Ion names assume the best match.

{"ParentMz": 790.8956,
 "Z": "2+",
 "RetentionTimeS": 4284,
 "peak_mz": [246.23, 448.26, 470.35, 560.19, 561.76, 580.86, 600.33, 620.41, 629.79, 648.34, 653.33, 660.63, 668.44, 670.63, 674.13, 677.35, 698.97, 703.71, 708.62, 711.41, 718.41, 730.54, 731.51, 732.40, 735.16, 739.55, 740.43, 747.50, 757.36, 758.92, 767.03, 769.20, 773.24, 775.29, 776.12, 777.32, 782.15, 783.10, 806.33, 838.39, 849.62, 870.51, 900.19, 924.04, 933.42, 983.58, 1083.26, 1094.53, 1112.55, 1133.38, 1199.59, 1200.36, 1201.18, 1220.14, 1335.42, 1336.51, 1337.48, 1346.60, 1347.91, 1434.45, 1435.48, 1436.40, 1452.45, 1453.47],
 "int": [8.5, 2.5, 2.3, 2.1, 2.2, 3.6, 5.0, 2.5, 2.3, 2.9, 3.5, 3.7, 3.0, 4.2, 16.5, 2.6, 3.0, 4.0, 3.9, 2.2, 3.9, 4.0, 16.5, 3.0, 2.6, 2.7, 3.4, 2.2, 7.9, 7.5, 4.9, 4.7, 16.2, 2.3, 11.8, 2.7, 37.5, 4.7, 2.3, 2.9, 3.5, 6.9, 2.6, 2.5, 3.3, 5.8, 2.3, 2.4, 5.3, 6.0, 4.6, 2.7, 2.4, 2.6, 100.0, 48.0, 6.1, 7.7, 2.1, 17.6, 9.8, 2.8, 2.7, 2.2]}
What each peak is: none
Proposed sequence: no confident match

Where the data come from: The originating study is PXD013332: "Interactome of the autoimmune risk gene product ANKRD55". The biological material was derived from Homo sapiens. The sample: strain: HEK293; material: cells; genotype: overexpression of FLAG-ANKRD55 isoform 001; extract: total protein extract, FLAG immunoprecipitate; method: nanoLC-MS/MS, LTQ Orbitrap XL, DDA CID. The peptides come from proteins digested with trypsin. Which fragmentation method? CID. Fragments were measured at unit resolution, so match them within 0.5 m/z.